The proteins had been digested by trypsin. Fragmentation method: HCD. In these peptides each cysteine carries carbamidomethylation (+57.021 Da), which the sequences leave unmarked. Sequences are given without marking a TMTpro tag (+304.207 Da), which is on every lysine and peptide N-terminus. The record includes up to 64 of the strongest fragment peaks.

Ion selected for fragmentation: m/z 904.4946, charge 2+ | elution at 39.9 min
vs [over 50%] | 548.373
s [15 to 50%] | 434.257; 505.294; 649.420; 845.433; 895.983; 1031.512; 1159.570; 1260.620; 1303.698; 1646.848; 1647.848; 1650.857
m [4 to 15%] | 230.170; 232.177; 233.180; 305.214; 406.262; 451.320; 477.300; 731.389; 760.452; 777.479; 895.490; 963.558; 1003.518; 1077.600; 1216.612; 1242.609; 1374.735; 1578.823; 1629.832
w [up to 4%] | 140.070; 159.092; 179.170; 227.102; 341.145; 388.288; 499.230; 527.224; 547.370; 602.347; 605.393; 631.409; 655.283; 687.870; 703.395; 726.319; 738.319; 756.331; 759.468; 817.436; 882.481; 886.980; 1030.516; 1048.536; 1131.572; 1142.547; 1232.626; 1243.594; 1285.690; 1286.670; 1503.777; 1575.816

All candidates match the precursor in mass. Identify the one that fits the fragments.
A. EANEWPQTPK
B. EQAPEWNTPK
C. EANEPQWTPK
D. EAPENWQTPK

D
Matched ions (b and y): 12 for A, 8 for B, 12 for C and 17 for D.

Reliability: 0.99
Ion assignments:
y2 548.373
b2 505.294
b1 434.257
b8 1260.620
b7 1159.570
y3 649.420
y8 1303.698
b5 845.433
b6 1031.512
precursor-NH3++ 895.983
b4 731.389
precursor-H2O++ 895.490
y9 1374.735
y1 451.320
y4 777.479
y5 963.558
whole tag 305.214
a6 1003.518
y6 1077.600
b8-H2O 1242.609
a1 406.262
y4-NH3 760.452
a2 477.300
int PEN 341.145
a7 1131.572
a8 1232.626
b8-NH3 1243.594
immonium W 159.092
y4-H2O 759.468
b7-NH3 1142.547
int PENWQ 655.283
y3-H2O 631.409
a4 703.395
a5 817.436
int PENWQT 756.331
y8-H2O 1285.690
int PENW 527.224
y8-NH3 1286.670
b3 602.347
y9++ 687.870
int PE 227.102